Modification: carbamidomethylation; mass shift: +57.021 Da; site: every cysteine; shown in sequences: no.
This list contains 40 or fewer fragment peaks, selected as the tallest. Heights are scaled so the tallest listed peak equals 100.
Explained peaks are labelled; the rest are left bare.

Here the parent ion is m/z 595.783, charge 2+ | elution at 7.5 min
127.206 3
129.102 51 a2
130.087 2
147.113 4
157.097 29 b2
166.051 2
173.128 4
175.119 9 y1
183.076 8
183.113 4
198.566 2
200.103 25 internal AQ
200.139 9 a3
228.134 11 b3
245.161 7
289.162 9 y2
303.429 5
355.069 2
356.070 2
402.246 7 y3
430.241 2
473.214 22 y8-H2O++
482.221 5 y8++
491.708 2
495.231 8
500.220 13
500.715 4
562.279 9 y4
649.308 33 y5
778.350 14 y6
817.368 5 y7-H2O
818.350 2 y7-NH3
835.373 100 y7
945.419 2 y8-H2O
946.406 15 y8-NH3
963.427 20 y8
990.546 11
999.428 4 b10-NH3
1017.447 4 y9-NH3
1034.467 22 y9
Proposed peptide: GVAQGESCINR - 0.99
Elemental formula: C46H79N17O18S
Theoretical neutral mass: 1189.5510 Da
Explained intensity: 83%
Backbone bonds with an ion: 9 of 10
Residues whose order the peaks leave open: G1-V2

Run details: Protease for the digest: trypsin. Dissociation method: HCD.